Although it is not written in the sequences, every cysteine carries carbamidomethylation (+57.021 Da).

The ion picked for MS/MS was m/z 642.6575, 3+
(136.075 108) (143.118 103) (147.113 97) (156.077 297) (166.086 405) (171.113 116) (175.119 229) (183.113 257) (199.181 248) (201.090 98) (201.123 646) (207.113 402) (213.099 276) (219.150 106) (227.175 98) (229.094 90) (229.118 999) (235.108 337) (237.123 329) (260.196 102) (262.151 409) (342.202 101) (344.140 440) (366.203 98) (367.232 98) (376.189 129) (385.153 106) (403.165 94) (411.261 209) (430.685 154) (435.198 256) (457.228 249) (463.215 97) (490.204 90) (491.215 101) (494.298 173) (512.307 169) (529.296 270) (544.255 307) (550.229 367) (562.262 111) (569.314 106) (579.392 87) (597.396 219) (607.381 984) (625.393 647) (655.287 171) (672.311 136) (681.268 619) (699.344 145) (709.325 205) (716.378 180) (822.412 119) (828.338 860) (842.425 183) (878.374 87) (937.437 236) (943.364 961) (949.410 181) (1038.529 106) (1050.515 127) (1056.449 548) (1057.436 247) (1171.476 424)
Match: LINNNFPAAEGLQSIMGH
Certainty: very strong, 99%
Formula: C84H132N24O26S
Calculated mass: 1924.9465 Da
Precursor mass error: +2.1 ppm
Share of listed intensity explained: 23%
Bond coverage: 10 of 17
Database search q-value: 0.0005
Protein match: S-formylglutathione hydrolase (PSYICH_LOCUS8679, A0A9P0D085)
Residues: 132-149
Species: Psylliodes chrysocephalus
Measured neutral mass: 1924.951 Da
Cleavage: one end was not made by the enzyme
Residues the ladder does not order: P7-E10, G11-L12
Ion assignments:
156.077	y1
199.181	a2
213.099	y2
227.175	b2
229.118	y4^2
344.140	y3
457.228	y4
490.204	internal NNNF
544.255	y5
569.314	b5
655.287	y6-17
672.311	y6
699.344	b6-17
716.378	b6
842.425	y8

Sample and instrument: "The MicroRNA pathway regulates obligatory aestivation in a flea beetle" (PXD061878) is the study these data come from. The biological source of the sample is Psylliodes chrysocephalus. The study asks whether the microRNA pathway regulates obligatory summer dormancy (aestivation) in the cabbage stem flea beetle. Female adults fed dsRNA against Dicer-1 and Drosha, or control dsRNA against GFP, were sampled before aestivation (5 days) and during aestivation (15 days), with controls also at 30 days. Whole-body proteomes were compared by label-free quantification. Recorded for this sample: material: whole body, adult females (pool of 4). The protease used was trypsin. The measurements used Q Exactive as the mass spectrometer and HCD for fragmentation.